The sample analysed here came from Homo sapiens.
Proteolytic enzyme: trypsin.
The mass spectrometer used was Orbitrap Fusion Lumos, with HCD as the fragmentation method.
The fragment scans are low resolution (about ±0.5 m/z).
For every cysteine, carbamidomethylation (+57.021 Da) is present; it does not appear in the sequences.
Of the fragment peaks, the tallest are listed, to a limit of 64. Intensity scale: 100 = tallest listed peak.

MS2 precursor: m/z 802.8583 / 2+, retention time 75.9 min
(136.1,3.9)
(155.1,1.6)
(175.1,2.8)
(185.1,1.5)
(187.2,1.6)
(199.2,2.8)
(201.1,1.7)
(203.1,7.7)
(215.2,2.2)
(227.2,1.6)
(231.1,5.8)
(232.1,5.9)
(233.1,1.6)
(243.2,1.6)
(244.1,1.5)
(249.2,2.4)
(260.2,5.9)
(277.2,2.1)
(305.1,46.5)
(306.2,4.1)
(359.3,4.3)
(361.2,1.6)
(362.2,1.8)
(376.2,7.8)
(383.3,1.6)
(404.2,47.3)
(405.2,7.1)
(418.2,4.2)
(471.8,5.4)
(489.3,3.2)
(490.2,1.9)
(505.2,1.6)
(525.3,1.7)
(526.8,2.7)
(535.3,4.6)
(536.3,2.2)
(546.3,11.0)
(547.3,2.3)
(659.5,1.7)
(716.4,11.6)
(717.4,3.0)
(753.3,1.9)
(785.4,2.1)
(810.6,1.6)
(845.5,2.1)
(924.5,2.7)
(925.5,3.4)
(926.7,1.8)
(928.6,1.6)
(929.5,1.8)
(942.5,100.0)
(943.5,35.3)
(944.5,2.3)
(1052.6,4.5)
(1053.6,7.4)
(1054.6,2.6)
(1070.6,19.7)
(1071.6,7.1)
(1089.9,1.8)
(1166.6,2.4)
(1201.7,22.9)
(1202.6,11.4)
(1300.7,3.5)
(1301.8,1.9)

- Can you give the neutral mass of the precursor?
  1603.702 Da, obtained as 2 × (m/z − 1.00728).

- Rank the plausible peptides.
  [+42.0106]-MMVMQPEGLGAGEGR
Chance of being right: 90%
Competing matches: none in contention

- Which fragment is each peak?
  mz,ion
942.5,y(10)
404.2,b(3)
305.1,b(2)
943.5,y(10) iso1
1201.7,y(12)
1070.6,y(11)
716.4,y(8)
1202.6,y(12) iso1
546.3,y(6)
376.2,a(3)
1053.6,y(11)-17
1071.6,y(11) iso1
405.2,b(3) iso1
232.1,y(2)
471.8,y(10)^2
535.3,b(4)
1052.6,y(11)-18
418.2,y(4)
1300.7,y(13)
925.5,y(10)-17
489.3,y(5)
717.4,y(8) iso1
175.1,y(1)
924.5,y(10)-18
526.8,y(11)-18^2
1054.6,y(11)-17 iso1
547.3,y(6) iso1
215.2,y(2)-17
536.3,b(4) iso1
277.2,a(2)
845.5,y(9)
1301.8,y(13) iso1
926.7,y(10)-17 iso1